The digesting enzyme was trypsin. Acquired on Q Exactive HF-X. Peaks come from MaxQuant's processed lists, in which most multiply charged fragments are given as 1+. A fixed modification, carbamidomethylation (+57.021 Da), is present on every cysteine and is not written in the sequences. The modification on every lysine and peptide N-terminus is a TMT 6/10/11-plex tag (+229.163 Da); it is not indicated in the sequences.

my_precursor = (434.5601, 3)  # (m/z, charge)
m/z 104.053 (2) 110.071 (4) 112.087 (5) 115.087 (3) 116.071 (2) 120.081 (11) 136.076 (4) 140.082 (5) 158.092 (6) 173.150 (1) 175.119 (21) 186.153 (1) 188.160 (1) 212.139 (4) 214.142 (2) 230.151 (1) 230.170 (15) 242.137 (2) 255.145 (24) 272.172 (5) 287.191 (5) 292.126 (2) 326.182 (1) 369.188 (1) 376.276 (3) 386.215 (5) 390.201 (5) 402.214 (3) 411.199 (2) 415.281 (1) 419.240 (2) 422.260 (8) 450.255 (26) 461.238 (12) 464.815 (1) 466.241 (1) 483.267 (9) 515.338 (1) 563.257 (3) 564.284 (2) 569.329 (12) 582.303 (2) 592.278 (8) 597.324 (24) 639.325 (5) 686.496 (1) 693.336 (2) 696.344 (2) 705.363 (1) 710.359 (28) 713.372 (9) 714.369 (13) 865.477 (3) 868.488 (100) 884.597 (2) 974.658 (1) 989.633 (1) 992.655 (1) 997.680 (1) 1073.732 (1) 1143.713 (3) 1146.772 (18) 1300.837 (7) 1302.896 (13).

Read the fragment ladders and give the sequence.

Precursor (3+) at m/z 434.5601: neutral mass 1300.658 Da.

For the y series, read from the C-terminus and start from water plus a proton (19.018):
y1 175.119: +156.101 = R
y3 386.215: +211.096 = perhaps N + P (order unknown)
y4 483.267: +97.052 = P
Intact peptide (MH+) less the final y ion: 818.40 = an unread stretch

b series, reading in from the N-terminus, initial value a proton (1.007):
b1 390.201: +389.194 = C(+57.02) with the terminal +229.16
b2 461.238: +71.037 = A
b3 592.278: +131.040 = M
b4 705.363: +113.085 = L/I

Between the cleavages of b 705.363 and y 483.267, by the precursor mass: 114.04 = N

These steps get as far as CAMLNP[211.096]R, leaving the gaps open. L stands for leucine or isoleucine, which have the same mass.

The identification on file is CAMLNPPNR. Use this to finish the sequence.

Gap 211.096 -> PN (211.096)
The peptide's calculated mass is 1300.658 Da.

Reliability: 0.95
Could also be: CAMLNPNPR, 0.05
Assigned peaks (top candidate): 175.119 [y1], 230.170 [whole tag], 461.238 [b2], 483.267 [y4], 592.278 [b3], 158.092 [y1-NH3], 390.201 [b1], 112.087 [imm(R-NH3)], 386.215 [y3], 104.053 [imm(M)], 564.284 [a3], 242.137 [y4++], 466.241 [y4-NH3], 369.188 [y3-NH3], 705.363 [b4]